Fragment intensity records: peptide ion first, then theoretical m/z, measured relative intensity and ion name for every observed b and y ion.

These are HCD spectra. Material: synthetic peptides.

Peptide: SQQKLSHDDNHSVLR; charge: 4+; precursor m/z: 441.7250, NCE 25
175.119 9 y1
216.098 72 b2
237.655 7 y4++
288.203 26 y2
306.185 16 y5++
336.687 2 b6++
344.156 7 b3
363.206 72 y6++
364.844 28 y9+++
387.271 51 y3
393.855 14 y10+++
405.217 7 b7++
420.720 16 y7++
430.866 53 b11+++
431.550 12 y11+++
459.876 33 b12+++
462.730 7 b8++
472.251 2 b4
474.248 35 y12+++
474.303 100 y4
478.233 49 y8++
516.934 63 y13+++
520.244 49 b9++
546.763 37 y9++
559.620 7 y14+++
577.265 30 b10++
585.336 5 b5
590.279 26 y10++
611.362 2 y5
645.795 7 b11++
646.821 21 y11++
672.367 5 b6
710.868 2 y12++
955.459 2 y8

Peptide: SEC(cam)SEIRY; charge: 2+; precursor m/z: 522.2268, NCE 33
182.081 14 y1
217.082 32 b2
338.182 16 y2
377.113 11 b3
414.189 12 y6++
451.266 28 y3
580.309 21 y4
667.341 64 y5
827.372 100 y6
862.372 2 b7
956.414 2 y7

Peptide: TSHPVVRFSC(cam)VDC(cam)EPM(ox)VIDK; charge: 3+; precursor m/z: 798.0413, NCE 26
147.113 5 y1
189.087 1 b2
262.140 7 y2
326.146 37 b3
375.224 5 y3
586.287 1 b10++
621.336 1 b6
635.822 2 b11++
693.335 7 b12++
718.380 7 y6
837.872 13 b14++
847.423 2 y7
886.398 3 b15++
935.928 1 y15++
959.916 6 b16++
985.463 3 y16++
1007.454 4 y8
1009.450 4 b17++
1033.989 100 y17++
1065.992 3 b18++
1102.518 2 y18++
1122.481 2 y9
1123.506 4 b19++

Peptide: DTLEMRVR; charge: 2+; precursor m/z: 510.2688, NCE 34
175.119 26 y1
217.082 14 b2
274.187 5 y2
281.168 29 y4++
330.166 2 b3
345.689 3 y5++
402.231 9 y6++
430.288 1 y3
452.755 100 y7++
459.209 3 b4
561.329 4 y4
690.372 5 y5
746.350 5 b6
803.456 2 y6
845.419 2 b7

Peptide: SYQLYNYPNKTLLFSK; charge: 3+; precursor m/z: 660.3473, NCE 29
147.113 11 y1
234.145 31 y2
251.103 47 b2
379.161 33 b3
381.213 25 y3
475.787 3 y8++
492.245 6 b4
494.297 15 y4
524.313 28 y9++
605.845 23 y10++
607.381 8 y5
662.867 28 y11++
708.429 13 y6
744.398 86 y12++
800.940 100 y13++
836.524 4 y7
864.970 77 y14++
946.501 2 y15++
950.567 5 y8
1047.620 64 y9
1210.683 10 y10
1324.726 8 y11
1487.789 5 y12

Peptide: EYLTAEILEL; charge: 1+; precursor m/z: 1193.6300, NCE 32
293.113 53 b2
406.197 34 b3
507.245 25 b4
578.282 42 b5
707.325 100 b6
820.409 48 b7

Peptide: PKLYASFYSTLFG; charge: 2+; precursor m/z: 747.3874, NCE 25
223.108 100 y2
226.155 14 b2
336.192 11 y3
339.239 6 b3
437.239 3 y4
502.302 8 b4
524.271 3 y5
573.340 17 b5
579.795 19 b10++
636.337 25 b11++
660.372 17 b6
687.335 6 y6
709.871 17 b12++
807.440 14 b7
970.503 17 b8
1057.535 8 b9
1158.583 33 b10
1271.667 72 b11

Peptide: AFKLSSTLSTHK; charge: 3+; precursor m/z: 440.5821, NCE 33
147.113 21 y1
219.113 11 b2
236.629 6 y4++
284.172 41 y2
293.171 8 y5++
343.695 1 y6++
347.208 4 b3
385.219 21 y3
430.727 2 y8++
460.292 11 b4
472.251 100 y4
487.269 8 y9++
547.324 12 b5
551.317 12 y10++
585.336 53 y5
587.317 2 b11++
624.851 2 y11++
634.356 6 b6
686.383 15 y6
735.404 12 b7
773.415 9 y7
860.447 20 y8
973.531 17 y9

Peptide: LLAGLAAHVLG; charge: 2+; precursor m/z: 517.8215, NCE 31
189.123 6 y2
227.175 92 b2
288.192 2 y3
298.213 12 b3
340.708 2 y7++
355.234 11 b4
374.229 4 b8++
404.737 1 y9++
423.763 4 b9++
425.251 19 y4
468.318 3 b5
496.288 11 y5
567.325 19 y6
680.409 6 y7
737.430 32 y8
747.451 6 b8
808.468 100 y9
846.520 11 b9
921.552 12 y10